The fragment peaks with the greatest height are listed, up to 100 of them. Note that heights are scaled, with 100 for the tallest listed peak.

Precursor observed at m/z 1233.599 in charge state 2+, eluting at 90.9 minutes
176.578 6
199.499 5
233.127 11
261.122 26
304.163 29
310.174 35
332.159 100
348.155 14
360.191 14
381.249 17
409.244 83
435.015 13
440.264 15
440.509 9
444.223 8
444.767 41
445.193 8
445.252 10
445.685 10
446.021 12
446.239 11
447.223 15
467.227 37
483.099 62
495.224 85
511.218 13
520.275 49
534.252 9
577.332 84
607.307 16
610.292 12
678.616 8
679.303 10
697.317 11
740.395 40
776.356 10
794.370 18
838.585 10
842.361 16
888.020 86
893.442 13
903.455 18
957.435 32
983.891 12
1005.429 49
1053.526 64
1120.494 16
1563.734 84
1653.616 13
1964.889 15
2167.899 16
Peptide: [-17.0265]-QVVVPAYYPSYYPSVYSPYVAA
How sure: fairly high, 90%
Theoretical neutral mass: 2465.1831 Da
Intensity explained: 54%
Cleavages seen: 8 of 21
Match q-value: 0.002
Order taken from the database: Q1-V3, P5-A6, P9-Y12, P13-Y16, P18-A22
Labelled peaks: 332.159 -> internal-PAY | 495.224 -> internal-PAYY | 1563.734 -> y14 | 577.332 -> b6 | 409.244 -> b4 | 1053.526 -> y10 | 520.275 -> y5 | 740.395 -> b7 | 310.174 -> b3 | 903.455 -> b8 | 381.249 -> a4 | 607.307 -> y6 | 447.223 -> internal-YPSV | 360.191 -> internal-PYV | 348.155 -> internal-YPS | 511.218 -> internal-YYPS | 679.303 -> internal-PAYYPS | 534.252 -> internal-PSVYS

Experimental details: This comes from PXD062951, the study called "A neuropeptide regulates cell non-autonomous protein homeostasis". Derived from Caenorhabditis elegans. Protease treatment was omitted before the peptides were measured. Acquired on Q Exactive.